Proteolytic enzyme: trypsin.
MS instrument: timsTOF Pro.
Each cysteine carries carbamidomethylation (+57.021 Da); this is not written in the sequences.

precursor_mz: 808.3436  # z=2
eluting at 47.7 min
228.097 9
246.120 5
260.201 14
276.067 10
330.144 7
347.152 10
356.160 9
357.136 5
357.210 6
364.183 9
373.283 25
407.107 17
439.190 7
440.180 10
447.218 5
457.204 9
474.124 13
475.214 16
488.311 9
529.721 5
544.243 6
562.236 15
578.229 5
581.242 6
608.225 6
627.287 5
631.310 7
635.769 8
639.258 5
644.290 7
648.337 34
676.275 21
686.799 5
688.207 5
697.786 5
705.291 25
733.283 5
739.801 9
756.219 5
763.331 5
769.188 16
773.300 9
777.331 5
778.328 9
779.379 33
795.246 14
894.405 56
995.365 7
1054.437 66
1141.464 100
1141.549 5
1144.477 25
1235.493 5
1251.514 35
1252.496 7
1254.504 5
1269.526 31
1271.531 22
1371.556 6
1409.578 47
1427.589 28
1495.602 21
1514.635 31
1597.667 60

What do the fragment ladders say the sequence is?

From precursor m/z 808.3436 and charge 2+, the neutral mass comes to 1614.673 Da.

Beginning at water plus a proton (19.018), read the y ions from the C-terminus:
y2 260.201: +241.183 = a gap that fits K + L/I (order open)
y3 373.283: +113.082 = L/I
y4 488.311: +115.028 = D
y5 648.337: +160.026 = C(+57.02)
y6 779.379: +131.042 = M
y7 894.405: +115.026 = D
y8 1054.437: +160.032 = C(+57.02)
y9 1141.464: +87.027 = S
y10 1269.526: +128.062 = Q
y12 1427.589: +158.063 = a gap that fits A + S, or G + T (order open)
y13 1514.635: +87.046 = S
Between the last y ion and the whole peptide (MH+): 101.04 = T

b ions: N-terminus first, starting mass one proton (1.007):
b(n) 347.152: +346.145 = residues not identified by this step
b(n) 475.214: +128.062 = Q
b(n) 562.236: +87.022 = S

That gives TS{158.063}QSCDMCDL{241.183}; these steps do not settle the rest. Leu and Ile weigh the same, so both are written L.

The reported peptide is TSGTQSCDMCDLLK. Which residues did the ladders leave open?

GT weighs 158.069, for the gap of 158.063.
LK weighs 241.179, for the gap of 241.183.
Peptide mass: 1614.669 Da (calculated).

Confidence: very strong
Interpreted peaks: 1141.464 y9+; 1054.437 y8+; 894.405 y7+; 1409.578 y12-H2O+; 1251.514 y10-H2O+; 648.337 y5+; 779.379 y6+; 1514.635 y13+; 1269.526 y10+; 1427.589 y12+; 373.283 y3+; 705.291 y12-H2O++; 407.107 int. CDM; 475.214 b5+; 562.236 b6+; 260.201 y2+; 276.067 int. CD; 347.152 b4+; 488.311 y4+; 228.097 b3-H2O+; 457.204 b5-H2O+; 631.310 y5-NH3+; 1252.496 y10-NH3+; 439.190 y7-NH3++; 544.243 b6-H2O+; 447.218 a5+